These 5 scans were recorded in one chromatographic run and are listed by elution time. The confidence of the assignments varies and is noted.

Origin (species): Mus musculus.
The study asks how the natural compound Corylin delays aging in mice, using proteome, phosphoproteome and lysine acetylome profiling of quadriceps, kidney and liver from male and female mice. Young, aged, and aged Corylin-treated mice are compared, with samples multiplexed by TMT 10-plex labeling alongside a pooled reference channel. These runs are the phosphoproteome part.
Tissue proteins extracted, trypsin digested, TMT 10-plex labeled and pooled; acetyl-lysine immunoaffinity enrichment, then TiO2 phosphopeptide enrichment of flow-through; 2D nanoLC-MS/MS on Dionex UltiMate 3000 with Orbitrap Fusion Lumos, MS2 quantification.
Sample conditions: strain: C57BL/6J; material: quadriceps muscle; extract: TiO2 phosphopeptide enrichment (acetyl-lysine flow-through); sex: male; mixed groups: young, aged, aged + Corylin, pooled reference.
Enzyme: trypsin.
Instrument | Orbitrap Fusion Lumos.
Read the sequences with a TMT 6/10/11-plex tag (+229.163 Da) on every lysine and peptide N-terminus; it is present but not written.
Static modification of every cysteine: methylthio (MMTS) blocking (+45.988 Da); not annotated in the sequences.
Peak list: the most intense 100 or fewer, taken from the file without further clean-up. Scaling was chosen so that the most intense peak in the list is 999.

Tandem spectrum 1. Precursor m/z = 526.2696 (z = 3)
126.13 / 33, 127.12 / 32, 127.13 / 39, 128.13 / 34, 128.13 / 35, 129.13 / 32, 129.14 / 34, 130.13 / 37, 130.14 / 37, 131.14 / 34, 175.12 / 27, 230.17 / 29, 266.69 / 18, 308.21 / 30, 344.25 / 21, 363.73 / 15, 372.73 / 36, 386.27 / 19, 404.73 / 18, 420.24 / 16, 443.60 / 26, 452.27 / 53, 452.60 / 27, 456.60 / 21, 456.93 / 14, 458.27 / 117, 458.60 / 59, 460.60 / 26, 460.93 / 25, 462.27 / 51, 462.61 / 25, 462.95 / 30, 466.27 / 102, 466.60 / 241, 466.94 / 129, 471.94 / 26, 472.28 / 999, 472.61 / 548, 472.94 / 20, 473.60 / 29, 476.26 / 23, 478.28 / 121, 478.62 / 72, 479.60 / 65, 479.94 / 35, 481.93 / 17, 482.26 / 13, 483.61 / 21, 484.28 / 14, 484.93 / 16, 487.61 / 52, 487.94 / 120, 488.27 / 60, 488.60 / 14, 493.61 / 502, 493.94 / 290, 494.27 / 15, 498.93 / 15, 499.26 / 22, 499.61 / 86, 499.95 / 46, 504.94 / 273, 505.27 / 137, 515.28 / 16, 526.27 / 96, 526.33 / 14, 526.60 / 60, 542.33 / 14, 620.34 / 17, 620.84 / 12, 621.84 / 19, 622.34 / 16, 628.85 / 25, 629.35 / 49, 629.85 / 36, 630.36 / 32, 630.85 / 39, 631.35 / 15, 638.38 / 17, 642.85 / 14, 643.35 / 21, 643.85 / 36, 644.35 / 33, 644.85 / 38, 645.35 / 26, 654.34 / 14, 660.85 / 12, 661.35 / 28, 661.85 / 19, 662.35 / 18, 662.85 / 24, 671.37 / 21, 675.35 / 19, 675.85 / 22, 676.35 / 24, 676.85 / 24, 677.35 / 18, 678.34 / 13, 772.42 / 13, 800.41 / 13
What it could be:
  RS[+79.9663]SEEM[+15.9949]KR - 60%
  RSS[+79.9663]EEM[+15.9949]KR - 40%
Localization is not certain.
Assignments (top candidate):
175.12 → y(1) +R
266.69 → y(2)^2 +K
404.73 → y(4)^2 +EM[+15.9949]
386.27 → b(1) +R
372.73 → y(4)-CH4SO^2
542.33 → b(3)-H3PO4
671.37 → b(4)-H3PO4
800.41 → b(5)-H3PO4
493.61 → p-H3PO4^3
504.94 → p-CH4SO^3
526.27 → p^3
230.17 → cleaved tag
126.13 → tag reporter
127.12 → tag reporter
127.13 → tag reporter
128.13 → tag reporter
128.13 → tag reporter
129.13 → tag reporter
129.14 → tag reporter
130.13 → tag reporter
130.14 → tag reporter
131.14 → tag reporter
493.94 → p-H3PO4^3+i
494.27 → p-H3PO4^3+2i
505.27 → p-CH4SO^3+i
526.60 → p^3+i

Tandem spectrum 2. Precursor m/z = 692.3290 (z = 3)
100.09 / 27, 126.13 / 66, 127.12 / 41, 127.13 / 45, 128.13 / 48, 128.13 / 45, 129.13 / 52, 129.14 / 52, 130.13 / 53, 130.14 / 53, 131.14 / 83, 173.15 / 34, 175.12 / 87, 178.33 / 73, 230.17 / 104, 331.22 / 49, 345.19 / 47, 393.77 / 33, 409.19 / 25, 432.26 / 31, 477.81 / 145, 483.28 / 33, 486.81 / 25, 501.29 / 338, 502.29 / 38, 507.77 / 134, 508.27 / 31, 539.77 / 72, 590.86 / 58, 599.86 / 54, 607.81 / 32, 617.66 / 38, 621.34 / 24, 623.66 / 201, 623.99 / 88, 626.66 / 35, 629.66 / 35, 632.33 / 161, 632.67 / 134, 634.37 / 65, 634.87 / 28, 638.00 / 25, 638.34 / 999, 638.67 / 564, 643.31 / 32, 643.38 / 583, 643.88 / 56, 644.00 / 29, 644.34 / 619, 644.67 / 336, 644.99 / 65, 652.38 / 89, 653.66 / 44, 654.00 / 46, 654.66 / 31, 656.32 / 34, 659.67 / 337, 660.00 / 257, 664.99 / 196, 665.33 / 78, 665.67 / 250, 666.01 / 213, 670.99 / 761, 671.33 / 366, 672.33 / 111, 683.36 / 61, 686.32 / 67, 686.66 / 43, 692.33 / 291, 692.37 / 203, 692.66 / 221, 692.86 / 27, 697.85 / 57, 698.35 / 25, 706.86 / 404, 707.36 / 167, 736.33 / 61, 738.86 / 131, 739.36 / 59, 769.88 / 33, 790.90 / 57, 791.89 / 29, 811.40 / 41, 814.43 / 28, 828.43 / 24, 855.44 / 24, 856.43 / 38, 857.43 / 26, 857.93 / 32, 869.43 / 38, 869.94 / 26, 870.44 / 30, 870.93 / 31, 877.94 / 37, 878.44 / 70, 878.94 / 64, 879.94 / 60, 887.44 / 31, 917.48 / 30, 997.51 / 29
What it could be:
  TTS[+79.9663]PTAESVRPTESM[+15.9949]R - 95%
Molecular formula: C78[13C]4H141N23[15N]O34PS
Precursor error: +2.3 ppm
Stretches of unproven order: P4-E7, S8-R10, P11-E13, S14-M15
Assignments:
175.12 → y(1) +R
409.19 → y(3) +SM[+15.9949]
736.33 → y(6) +PTE
539.77 → y(9)^2 +SVR
738.86 → y(13)^2
331.22 → b(1) +T
432.26 → b(2) +T
345.19 → y(3)-CH4SO
672.33 → y(6)-CH4SO
507.77 → y(9)-CH4SO^2
706.86 → y(13)-CH4SO^2
501.29 → b(3)-H3PO4
621.34 → b(10)-H3PO4^2
828.43 → b(14)-H3PO4^2
659.67 → p-H3PO4^3
670.99 → p-CH4SO^3
686.32 → p-H2O^3
692.33 → p^3
230.17 → cleaved tag
126.13 → tag reporter
127.12 → tag reporter
127.13 → tag reporter
128.13 → tag reporter
128.13 → tag reporter
129.13 → tag reporter
129.14 → tag reporter
130.13 → tag reporter
130.14 → tag reporter
131.14 → tag reporter
502.29 → b(3)-H3PO4+i
508.27 → y(9)-CH4SO^2+i
660.00 → p-H3PO4^3+i
671.33 → p-CH4SO^3+i
686.66 → p-H2O^3+i
692.66 → p^3+i
707.36 → y(13)-CH4SO^2+i
739.36 → y(13)^2+i

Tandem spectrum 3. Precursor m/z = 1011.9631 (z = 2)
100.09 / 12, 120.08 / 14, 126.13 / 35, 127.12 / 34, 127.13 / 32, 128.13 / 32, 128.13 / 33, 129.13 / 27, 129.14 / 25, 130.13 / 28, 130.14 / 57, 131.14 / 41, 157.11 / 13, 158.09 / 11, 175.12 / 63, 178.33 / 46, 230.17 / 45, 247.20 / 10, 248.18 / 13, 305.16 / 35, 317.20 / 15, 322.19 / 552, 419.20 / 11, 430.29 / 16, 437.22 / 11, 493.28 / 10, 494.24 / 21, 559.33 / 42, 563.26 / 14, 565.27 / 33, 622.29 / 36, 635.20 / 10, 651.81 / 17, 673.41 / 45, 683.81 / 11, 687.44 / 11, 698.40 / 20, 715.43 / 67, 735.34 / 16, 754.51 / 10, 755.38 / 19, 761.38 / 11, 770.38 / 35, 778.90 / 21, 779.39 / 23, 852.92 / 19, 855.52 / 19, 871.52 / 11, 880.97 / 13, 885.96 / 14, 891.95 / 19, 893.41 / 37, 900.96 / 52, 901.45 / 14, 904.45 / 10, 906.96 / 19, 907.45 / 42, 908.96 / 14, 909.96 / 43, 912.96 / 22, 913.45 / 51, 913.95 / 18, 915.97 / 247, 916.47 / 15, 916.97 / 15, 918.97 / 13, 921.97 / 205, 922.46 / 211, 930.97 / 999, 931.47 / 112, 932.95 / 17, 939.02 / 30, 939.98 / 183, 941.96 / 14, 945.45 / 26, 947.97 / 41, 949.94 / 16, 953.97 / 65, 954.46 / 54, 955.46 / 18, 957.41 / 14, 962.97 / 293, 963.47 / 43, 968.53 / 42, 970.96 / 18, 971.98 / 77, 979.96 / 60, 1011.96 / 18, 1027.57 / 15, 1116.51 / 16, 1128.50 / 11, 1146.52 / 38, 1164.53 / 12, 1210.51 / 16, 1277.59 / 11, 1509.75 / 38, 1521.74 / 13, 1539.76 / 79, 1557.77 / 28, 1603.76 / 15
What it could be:
  SLERPSS[+79.9663]SASM[+15.9949]AGDFR - 60%
  SLERPS[+79.9663]SSASM[+15.9949]AGDFR - 35%
Localization is not certain.
Assignments (top candidate):
175.12 → y(1) +R
322.19 → y(2) +F
437.22 → y(3) +D
494.24 → y(4) +G
565.27 → y(5) +A
957.41 → y(9)
317.20 → b(1) +S
430.29 → b(2) +L
559.33 → b(3) +E
715.43 → b(4) +R
157.11 → y(1)-H2O
158.09 → y(1)-NH3
305.16 → y(2)-NH3
419.20 → y(3)-H2O
735.34 → y(7)-CH4SO
893.41 → y(9)-CH4SO
1210.51 → y(12)-H3PO4
683.81 → y(13)-H3PO4^2
698.40 → b(4)-NH3
968.53 → b(7)-H3PO4
1603.76 → b(14)-H3PO4
687.44 → a(4)
962.97 → p-H3PO4^2
979.96 → p-CH4SO^2
1011.96 → p^2
120.08 → imm F
230.17 → cleaved tag
126.13 → tag reporter
127.12 → tag reporter
127.13 → tag reporter
128.13 → tag reporter
128.13 → tag reporter
129.13 → tag reporter
129.14 → tag reporter
130.13 → tag reporter
130.14 → tag reporter
131.14 → tag reporter
963.47 → p-H3PO4^2+i

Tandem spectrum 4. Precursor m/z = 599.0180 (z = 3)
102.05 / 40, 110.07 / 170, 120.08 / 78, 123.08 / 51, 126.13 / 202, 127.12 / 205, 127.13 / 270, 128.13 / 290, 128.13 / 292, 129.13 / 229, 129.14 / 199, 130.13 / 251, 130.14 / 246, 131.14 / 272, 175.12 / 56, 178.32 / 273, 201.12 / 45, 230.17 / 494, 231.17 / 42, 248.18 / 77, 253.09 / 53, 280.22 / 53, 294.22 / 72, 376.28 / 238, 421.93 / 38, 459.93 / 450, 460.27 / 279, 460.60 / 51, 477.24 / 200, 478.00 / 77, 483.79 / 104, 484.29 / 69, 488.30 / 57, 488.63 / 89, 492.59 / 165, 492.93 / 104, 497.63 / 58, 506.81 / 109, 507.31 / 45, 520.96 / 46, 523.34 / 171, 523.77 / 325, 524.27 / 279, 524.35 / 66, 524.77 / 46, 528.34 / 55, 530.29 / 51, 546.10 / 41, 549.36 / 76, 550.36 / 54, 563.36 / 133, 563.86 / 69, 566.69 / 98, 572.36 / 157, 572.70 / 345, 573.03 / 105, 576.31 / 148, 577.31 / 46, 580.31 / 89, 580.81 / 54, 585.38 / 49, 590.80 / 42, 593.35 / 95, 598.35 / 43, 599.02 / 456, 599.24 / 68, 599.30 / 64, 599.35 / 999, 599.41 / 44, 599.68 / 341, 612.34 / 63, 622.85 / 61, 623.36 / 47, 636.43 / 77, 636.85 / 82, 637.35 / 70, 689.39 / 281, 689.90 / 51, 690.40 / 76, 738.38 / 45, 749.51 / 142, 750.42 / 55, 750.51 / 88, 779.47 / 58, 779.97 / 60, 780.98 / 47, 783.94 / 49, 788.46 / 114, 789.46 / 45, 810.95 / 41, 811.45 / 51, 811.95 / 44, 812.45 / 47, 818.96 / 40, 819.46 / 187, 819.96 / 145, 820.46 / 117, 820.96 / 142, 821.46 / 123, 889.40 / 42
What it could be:
  KTY[+79.9663]DLLFK - 98%
Molecular formula: C74[13C]12H139N13[15N]3O22P
Precursor error: +1.1 ppm
Stretches of unproven order: T2-D4
Assignments:
376.28 → y(1) +K
523.34 → y(2) +F
636.43 → y(3) +L
749.51 → y(4) +L
294.22 → b(1)^2 +K
523.77 → b(4)^2 +TY[+79.9663]D
580.31 → b(5)^2 +L
636.85 → b(6)^2 +L
593.35 → p-NH3^3
599.02 → p^3
120.08 → imm F
230.17 → cleaved tag
126.13 → tag reporter
127.12 → tag reporter
127.13 → tag reporter
128.13 → tag reporter
128.13 → tag reporter
129.13 → tag reporter
129.14 → tag reporter
130.13 → tag reporter
130.14 → tag reporter
131.14 → tag reporter
231.17 → cleaved tag+i
524.27 → b(4)^2+i
524.35 → y(2)+i
524.77 → b(4)^2+2i
580.81 → b(5)^2+i
637.35 → b(6)^2+i
750.51 → y(4)+i

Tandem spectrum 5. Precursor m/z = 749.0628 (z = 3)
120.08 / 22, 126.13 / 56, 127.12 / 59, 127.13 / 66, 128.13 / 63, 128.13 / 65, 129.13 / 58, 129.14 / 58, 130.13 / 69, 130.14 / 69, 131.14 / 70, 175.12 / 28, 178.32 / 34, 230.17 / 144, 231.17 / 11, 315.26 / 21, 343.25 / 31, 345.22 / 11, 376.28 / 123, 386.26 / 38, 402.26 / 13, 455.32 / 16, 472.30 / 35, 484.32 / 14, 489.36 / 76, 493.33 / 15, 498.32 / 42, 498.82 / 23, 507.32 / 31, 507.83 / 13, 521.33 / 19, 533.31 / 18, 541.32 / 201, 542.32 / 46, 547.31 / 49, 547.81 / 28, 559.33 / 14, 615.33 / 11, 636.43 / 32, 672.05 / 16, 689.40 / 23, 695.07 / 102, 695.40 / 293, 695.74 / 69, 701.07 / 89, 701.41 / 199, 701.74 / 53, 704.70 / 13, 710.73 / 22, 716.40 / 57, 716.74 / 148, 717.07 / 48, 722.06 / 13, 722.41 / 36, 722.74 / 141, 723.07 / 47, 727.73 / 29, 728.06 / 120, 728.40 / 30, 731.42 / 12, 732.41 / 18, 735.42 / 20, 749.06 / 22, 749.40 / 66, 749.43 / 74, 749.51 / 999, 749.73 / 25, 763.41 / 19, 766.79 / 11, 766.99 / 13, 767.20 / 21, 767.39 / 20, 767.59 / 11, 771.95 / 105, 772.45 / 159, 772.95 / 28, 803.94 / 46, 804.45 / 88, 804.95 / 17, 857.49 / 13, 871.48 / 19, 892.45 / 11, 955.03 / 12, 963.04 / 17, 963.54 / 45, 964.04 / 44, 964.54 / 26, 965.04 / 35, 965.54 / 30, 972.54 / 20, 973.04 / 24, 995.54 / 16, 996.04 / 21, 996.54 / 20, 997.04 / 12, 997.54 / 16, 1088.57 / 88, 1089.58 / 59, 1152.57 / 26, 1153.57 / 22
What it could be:
  LES[+79.9663]PKPVESFASM[+15.9949]LR - 99%
Molecular formula: C91[13C]8H164N21[15N]2O31PS
Precursor error: +1.5 ppm
Stretches of unproven order: P4-K5, P6-L14
Assignments:
175.12 → y(1) +R
1152.57 → y(10)
803.94 → y(12)^2 +PK
343.25 → b(1) +L
472.30 → b(2) +E
547.31 → b(5)^2 +S[+79.9663]PK
763.41 → y(7)-CH4SO
892.45 → y(8)-CH4SO
1088.57 → y(10)-CH4SO
771.95 → y(12)-CH4SO^2
541.32 → b(3)-H3PO4
498.32 → b(5)-H3PO4^2
315.26 → a(1)
716.40 → p-H3PO4^3
727.73 → p-CH4SO^3
749.06 → p^3
120.08 → imm F
230.17 → cleaved tag
126.13 → tag reporter
127.12 → tag reporter
127.13 → tag reporter
128.13 → tag reporter
128.13 → tag reporter
129.13 → tag reporter
129.14 → tag reporter
130.13 → tag reporter
130.14 → tag reporter
131.14 → tag reporter
231.17 → cleaved tag+i
498.82 → b(5)-H3PO4^2+i
542.32 → b(3)-H3PO4+i
547.81 → b(5)^2+i
772.45 → y(12)-CH4SO^2+i
772.95 → y(12)-CH4SO^2+2i
804.45 → y(12)^2+i
804.95 → y(12)^2+2i
1089.58 → y(10)-CH4SO+i
1153.57 → y(10)+i